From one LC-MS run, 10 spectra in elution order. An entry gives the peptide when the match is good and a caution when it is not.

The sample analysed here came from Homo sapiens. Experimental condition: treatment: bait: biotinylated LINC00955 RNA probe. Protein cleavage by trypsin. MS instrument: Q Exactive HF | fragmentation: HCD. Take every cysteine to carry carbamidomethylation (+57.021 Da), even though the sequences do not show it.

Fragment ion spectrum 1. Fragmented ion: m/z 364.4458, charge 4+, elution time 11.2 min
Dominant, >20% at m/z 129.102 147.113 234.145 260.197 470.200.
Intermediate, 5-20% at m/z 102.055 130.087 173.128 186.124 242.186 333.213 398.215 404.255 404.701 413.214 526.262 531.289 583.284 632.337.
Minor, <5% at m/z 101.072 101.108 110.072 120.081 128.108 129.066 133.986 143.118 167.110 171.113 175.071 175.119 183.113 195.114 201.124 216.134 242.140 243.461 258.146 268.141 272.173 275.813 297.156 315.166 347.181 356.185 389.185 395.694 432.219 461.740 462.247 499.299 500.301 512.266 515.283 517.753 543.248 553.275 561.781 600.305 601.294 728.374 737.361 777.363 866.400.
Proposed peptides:
1. GKEQERPPEAVSK, 99%
Matched intensity: 43%
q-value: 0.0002
Fragment assignments: 129.102: y1-H2O, 147.113: y1, 234.145: y2, 130.087: y1-NH3, 413.214: b7++, 404.255: y4, 186.124: b2, 333.213: y3, 102.055: E immonium, 526.262: b9++, 404.701: b7-NH3++, 216.134: y2-H2O, 461.740: b8++, 561.781: b10++, 515.283: y5-H2O, 101.108: K immonium, 297.156: b3-H2O, 243.461: b6+++, 275.813: b7+++, 728.374: b6, 517.753: b9-NH3++, 167.110: y3++, 258.146: y5-H2O++, 315.166: b3, 101.072: Q immonium

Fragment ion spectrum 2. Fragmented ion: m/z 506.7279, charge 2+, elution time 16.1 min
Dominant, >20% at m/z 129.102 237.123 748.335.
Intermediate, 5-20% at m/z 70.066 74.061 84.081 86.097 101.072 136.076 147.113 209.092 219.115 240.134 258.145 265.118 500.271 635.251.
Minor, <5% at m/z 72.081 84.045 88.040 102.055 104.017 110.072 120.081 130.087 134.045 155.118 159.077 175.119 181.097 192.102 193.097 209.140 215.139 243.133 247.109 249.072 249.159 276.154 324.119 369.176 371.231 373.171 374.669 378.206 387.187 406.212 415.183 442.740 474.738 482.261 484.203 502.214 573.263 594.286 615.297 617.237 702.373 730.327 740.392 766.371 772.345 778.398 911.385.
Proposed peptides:
1. TYIEKEDD, 99%
Matched intensity: 66%
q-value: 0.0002
Fragment assignments: 237.123: a2, 748.335: y6, 265.118: b2, 86.097: L/I immonium, 136.076: Y immonium, 635.251: y5, 74.061: a1, 240.134: int EK-H2O, 500.271: int IEKE, 84.081: K-NH3 immonium, 258.145: int EK, 84.045: E-H2O immonium, 617.237: y5-H2O, 88.040: D immonium, 134.045: y1, 243.133: int IE, 371.231: int IEK, 387.187: int EKE, 373.171: int KED, 102.055: E immonium, 502.214: int EKED, 215.139: int IE-CO, 378.206: b3, 247.109: b2-H2O, 730.327: y6-H2O, 369.176: int EKE-H2O, 374.669: y6++, 249.072: y2

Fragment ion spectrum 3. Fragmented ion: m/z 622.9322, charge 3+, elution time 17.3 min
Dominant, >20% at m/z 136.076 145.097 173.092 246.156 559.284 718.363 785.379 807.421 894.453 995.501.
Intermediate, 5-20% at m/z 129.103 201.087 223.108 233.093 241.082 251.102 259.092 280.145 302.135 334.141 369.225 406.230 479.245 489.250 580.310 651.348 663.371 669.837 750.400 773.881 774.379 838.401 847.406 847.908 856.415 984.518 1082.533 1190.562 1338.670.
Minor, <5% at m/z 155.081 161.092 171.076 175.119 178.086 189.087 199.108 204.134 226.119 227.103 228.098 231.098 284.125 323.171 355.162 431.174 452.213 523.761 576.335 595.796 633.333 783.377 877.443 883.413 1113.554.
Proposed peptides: no peptide assigned
Seems to contain ions of: TAEEPPQEKAPEPTDAR (3+), giving 173.092: b2, 175.119: y1, 246.156: y2, 302.135: b3, 431.174: b4, 559.284: y5, 785.379: y7, 856.415: y8, 1113.554: y10, 1338.670: y12

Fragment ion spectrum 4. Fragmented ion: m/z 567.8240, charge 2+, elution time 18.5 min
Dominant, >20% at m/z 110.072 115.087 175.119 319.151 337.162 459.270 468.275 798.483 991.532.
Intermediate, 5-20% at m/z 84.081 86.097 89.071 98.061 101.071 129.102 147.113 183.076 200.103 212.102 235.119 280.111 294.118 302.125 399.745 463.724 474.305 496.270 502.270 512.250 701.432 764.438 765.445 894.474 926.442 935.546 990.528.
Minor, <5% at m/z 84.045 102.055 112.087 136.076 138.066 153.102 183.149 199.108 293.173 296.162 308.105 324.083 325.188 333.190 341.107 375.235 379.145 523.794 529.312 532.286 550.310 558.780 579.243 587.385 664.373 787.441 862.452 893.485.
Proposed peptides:
1. AQHPNIVTVR, 99%
Matched intensity: 53%
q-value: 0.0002
Fragment assignments: 798.483: y7, 110.072: H immonium, 337.162: b3, 468.275: y8++, 319.151: b3-H2O, 459.270: y8-H2O++, 175.119: y1, 86.097: L/I immonium, 935.546: y8, 399.745: y7++, 200.103: b2, 701.432: y6, 183.076: b2-NH3, 212.102: int PN, 235.119: int HP, 101.071: Q immonium, 474.305: y4, 84.045: Q-NH3 immonium, 112.087: R-NH3 immonium, 587.385: y5, 523.794: y9-NH3++, 375.235: y3, 325.188: int PNI

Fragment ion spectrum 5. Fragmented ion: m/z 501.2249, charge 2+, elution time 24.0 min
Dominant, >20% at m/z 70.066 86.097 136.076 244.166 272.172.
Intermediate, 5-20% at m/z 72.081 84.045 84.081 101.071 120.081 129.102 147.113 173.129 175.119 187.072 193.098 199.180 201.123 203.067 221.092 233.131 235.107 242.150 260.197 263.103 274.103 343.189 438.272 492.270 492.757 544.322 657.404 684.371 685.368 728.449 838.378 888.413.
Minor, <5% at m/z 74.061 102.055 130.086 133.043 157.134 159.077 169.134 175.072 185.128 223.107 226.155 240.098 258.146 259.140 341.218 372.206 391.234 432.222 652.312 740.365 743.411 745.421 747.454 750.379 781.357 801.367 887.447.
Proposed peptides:
1. YGETCFPK, 99%
Matched intensity: 38%
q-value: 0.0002
Fragment assignments: 136.076: Y immonium, 244.166: y2, 70.066: P immonium, 838.378: y7, 129.102: y1-H2O, 147.113: y1, 84.081: K-NH3 immonium, 120.081: F immonium, 221.092: b2, 193.098: a2, 84.045: E-H2O immonium, 102.055: E immonium, 391.234: y3, 652.312: y5, 226.155: y2-H2O, 130.086: y1-NH3, 74.061: T immonium, 133.043: C(cam) immonium, 781.357: y6

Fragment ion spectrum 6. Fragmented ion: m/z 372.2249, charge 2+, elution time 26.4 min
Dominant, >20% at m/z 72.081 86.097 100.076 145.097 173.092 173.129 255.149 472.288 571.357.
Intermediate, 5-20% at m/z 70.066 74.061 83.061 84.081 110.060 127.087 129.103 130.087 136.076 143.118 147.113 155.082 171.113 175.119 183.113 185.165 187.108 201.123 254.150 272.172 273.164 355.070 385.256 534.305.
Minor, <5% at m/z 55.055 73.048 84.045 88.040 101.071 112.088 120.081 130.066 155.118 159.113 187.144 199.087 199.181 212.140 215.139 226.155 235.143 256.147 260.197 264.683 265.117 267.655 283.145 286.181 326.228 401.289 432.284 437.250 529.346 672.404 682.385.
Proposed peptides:
1. ATVSLPR, 35%
2. ATSVLPR, 20%
Two adjacent residues could be the other way round.
Fragment assignments (top candidate): 72.081: V immonium, 472.288: y4, 571.357: y5, 145.097: a2, 86.097: L/I immonium, 173.092: b2, 173.129: int TV-CO, 254.150: b3-H2O, 272.172: y2, 187.108: int VS, 175.119: y1, 385.256: y3, 70.066: P immonium, 74.061: T immonium, 155.082: b2-H2O, 183.113: int TV-H2O, 201.123: int TV, 672.404: y6, 159.113: int VS-CO, 112.088: R-NH3 immonium, 286.181: y5++

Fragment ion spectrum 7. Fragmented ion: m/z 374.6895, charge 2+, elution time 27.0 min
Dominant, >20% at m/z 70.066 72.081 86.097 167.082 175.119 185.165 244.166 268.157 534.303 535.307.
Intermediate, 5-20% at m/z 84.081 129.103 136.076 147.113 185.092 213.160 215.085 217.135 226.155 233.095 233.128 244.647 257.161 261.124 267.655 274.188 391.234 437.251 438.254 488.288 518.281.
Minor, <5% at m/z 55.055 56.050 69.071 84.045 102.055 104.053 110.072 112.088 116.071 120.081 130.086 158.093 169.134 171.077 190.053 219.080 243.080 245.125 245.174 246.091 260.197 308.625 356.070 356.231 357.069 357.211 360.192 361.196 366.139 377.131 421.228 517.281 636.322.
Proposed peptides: none found

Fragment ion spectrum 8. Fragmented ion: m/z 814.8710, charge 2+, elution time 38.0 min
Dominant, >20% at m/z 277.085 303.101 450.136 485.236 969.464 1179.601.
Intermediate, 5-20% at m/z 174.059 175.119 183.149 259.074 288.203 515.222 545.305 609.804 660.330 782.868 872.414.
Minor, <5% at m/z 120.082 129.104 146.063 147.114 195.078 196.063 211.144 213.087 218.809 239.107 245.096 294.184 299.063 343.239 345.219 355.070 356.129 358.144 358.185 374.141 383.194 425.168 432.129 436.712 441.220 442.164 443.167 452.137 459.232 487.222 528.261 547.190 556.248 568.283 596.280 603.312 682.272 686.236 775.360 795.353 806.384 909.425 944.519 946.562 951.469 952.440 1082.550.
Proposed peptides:
1. (+42.01)-MEM(+15.99)PLPPDDQELR, 99%
Matched intensity: 83%
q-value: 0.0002
Fragment assignments: 969.464: y8, 277.085: int EM(+15.99), 1179.601: y10, 303.101: b2, 450.136: b3, 485.236: y8++, 174.059: b1, 183.149: int PL-CO, 545.305: y4, 782.868: parent-CH4SO++, 259.074: int EM(+15.99)-H2O, 872.414: y7, 660.330: y5, 175.119: y1, 288.203: y2, 213.087: int PD, 245.096: int M(+15.99)P, 547.190: b4, 146.063: a1, 1082.550: y9, 211.144: int PL, 952.440: y8-NH3, 487.222: int EM(+15.99)PL, 775.360: y6, 682.272: int PPDDQE, 596.280: b5-CH4SO, 436.712: y7++, 356.129: int EM(+15.99)P-H2O, 432.129: b3-H2O, 425.168: int PPDD, 374.141: int EM(+15.99)P

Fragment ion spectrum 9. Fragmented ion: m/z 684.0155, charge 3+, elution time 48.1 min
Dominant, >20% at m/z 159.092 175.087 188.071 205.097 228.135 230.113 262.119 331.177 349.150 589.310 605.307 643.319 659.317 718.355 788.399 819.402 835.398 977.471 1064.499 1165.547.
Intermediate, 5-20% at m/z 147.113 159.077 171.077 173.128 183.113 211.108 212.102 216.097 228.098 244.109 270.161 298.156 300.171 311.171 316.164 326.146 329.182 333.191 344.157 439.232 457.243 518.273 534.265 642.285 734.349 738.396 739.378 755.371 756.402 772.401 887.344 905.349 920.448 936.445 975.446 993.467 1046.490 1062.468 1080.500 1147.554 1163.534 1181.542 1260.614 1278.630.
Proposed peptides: not identified

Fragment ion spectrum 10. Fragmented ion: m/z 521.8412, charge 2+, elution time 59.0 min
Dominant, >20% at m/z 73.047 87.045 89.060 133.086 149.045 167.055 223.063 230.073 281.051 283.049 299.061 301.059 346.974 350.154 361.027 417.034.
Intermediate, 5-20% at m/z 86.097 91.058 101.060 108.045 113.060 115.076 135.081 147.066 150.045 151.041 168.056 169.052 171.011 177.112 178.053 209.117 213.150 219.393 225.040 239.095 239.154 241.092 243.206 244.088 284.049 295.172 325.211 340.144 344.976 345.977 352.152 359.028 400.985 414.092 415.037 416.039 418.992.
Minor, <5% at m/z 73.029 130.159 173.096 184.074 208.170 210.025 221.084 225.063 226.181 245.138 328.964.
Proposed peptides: no confident match